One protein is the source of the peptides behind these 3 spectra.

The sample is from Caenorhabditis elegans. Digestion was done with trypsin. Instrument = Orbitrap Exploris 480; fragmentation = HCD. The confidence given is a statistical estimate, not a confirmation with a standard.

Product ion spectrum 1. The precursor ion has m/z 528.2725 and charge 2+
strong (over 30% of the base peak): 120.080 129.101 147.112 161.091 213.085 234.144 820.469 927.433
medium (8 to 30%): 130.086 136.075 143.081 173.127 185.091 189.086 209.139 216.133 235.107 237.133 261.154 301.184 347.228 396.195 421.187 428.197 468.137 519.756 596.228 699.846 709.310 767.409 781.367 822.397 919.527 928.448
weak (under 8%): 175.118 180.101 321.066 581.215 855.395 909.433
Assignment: KC(+57.02)C(+57.02)FILSK - very strong, 99%
Peak annotations:
* 129.10 = y1-H2O
* 234.14 = y2
* 147.11 = y1
* 927.43 = y7
* 120.08 = immonium F
* 709.31 = b5
* 468.14 = int(C(+57.02)C(+57.02)F)
* 519.76 = precursor-NH3++
* 130.09 = y1-NH3
* 767.41 = y6
* 822.40 = b6
* 596.23 = b4
* 216.13 = y2-H2O
* 347.23 = y3
* 421.19 = int(C(+57.02)FI)
* 581.22 = int(C(+57.02)C(+57.02)FI)
* 909.43 = b7

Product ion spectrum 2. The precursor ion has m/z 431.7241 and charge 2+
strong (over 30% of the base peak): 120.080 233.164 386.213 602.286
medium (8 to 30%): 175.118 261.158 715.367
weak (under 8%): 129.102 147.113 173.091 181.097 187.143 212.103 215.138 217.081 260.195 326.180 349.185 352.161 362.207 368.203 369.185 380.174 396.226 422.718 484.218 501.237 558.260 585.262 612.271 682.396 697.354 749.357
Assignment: FITDPNR - very strong, 99%
Peak annotations:
* 386.21 = y3
* 233.16 = a2
* 602.29 = y5
* 120.08 = immonium F
* 261.16 = b2
* 715.37 = y6
* 175.12 = y1
* 369.19 = y3-NH3
* 501.24 = y4
* 349.19 = y6-H2O++
* 368.20 = y3-H2O
* 215.14 = int(IT)
* 422.72 = precursor-H2O++
* 697.35 = y6-H2O
* 217.08 = int(TD)
* 484.22 = y4-NH3
* 585.26 = y5-NH3
* 212.10 = int(PN)
* 187.14 = int(IT-CO)
* 362.21 = b3

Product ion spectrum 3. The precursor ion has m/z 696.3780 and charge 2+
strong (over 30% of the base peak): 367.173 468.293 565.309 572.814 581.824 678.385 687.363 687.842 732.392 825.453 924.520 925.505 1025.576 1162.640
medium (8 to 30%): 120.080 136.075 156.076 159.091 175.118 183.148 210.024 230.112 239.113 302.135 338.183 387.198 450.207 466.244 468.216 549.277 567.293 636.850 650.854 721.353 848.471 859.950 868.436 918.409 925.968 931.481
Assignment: TQHTVFLSGVFR - very strong, 99%
Peak annotations:
* 1025.58 = y9
* 825.45 = y7
* 581.82 = y10++
* 924.52 = y8
* 572.81 = y10-H2O++
* 1162.64 = y10
* 565.31 = y5
* 678.39 = y6
* 687.36 = precursor-H2O++
* 367.17 = b3
* 468.22 = b4
* 230.11 = b2
* 120.08 = immonium F
* 175.12 = y1
* 549.28 = b5-H2O
* 567.29 = b5
* 338.18 = int(HTV)
* 239.11 = int(HT)
* 636.85 = y11-H2O++
* 450.21 = b4-H2O

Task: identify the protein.
Probable coatomer subunit gamma (copg-1, Q22498).

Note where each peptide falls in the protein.
KCCFILSK (39-46), FITDPNR (327-333), TQHTVFLSGVFR (817-828).

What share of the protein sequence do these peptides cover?
Coverage by residue: 27 of 870 (3%).